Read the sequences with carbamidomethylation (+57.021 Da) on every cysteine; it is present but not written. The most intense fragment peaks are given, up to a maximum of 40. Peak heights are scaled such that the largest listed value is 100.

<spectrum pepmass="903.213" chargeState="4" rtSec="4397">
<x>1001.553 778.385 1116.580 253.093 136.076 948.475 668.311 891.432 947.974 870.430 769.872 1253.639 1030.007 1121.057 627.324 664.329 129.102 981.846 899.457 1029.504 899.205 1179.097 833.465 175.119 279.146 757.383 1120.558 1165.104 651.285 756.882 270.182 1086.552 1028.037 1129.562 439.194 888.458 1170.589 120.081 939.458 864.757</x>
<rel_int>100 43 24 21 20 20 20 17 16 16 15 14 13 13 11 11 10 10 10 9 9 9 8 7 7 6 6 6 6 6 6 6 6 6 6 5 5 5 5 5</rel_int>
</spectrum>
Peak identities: 1001.553: y(10), 778.385: b(14)++, 1116.580: y(11), 253.093: internal HD, 136.076: imm. Y, 948.475: b(17)++ 13C, 668.311: b(6), 891.432: b(16)++, 947.974: b(17)++, 870.430: b(23)+++, 769.872: b(14)-NH3++, 1253.639: y(12), 1030.007: b(18)++ 13C, 1121.057: b(20)-NH3++, 627.324: y(12)++, 664.329: b(12)++, 1029.504: b(18)++, 1179.097: b(21)++, 833.465: y(8), 175.119: y(1), 1120.558: b(20)-H2O++, 651.285: b(6)-NH3, 1028.037: y(19)++, 1129.562: b(20)++, 439.194: internal SVHD, 1170.589: b(21)-NH3++, 120.081: imm. F, 939.458: b(17)-NH3++
Interpretation: (+43.01)-RQGPGEPPPRPDLDPELYLSVHDPAGALQAAFR - 90%
Modifications: carbamylation on the N-terminus; Molecular formula: C160H245N47O49; Monoisotopic mass: 3608.8124 Da; Bonds covered: 12 of 32; Protein match: Tapasin (TAPBP, O15533); Residues: 48-80; Order taken from the database: R1-E6, P7-D12, L13-D14, P15-E16, L19-S20, P24-A25, G26-F32

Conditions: Sample source (organism): Homo sapiens. Which fragmentation method? HCD.